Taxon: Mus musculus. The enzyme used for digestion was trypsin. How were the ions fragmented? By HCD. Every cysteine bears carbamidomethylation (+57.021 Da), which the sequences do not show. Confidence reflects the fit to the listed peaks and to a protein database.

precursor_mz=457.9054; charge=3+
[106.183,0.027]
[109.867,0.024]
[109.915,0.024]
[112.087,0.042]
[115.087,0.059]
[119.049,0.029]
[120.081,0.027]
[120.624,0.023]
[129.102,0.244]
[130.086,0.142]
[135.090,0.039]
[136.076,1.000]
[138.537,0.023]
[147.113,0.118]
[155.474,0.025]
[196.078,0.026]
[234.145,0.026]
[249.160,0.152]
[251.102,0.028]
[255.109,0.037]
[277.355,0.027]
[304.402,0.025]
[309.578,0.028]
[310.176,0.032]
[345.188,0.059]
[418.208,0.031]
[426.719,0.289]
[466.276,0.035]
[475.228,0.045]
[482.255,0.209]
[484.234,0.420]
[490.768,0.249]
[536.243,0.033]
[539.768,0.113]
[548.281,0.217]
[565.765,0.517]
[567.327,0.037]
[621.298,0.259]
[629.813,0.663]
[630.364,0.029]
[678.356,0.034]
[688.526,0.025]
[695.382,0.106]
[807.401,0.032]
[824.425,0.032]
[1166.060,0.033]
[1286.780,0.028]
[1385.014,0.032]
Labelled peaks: {"147.11": "y1", "310.18": "y2", "466.28": "y3", "567.33": "y4", "695.38": "y5", "824.43": "y6", "490.77": "y7 2+", "629.81": "y9 2+", "548.28": "b4", "129.10": "y1-H2O", "130.09": "y1-NH3", "678.36": "y5-NH3", "807.40": "y6-NH3", "482.26": "y7-NH3 2+", "539.77": "y8-NH3 2+", "621.30": "y9-NH3 2+", "249.16": "a2", "112.09": "Imm-R-NH3", "136.08": "Imm-Y"}
Candidate: IYDREQTRYK - 99%
Modified residues: none
Chemical formula: C60H94N18O19
Calculated monoisotopic mass: 1370.6943 Da
Explained intensity: 65%
Bonds covered: 8 of 9
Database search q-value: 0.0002
Residues the ladder does not order: Y2-D3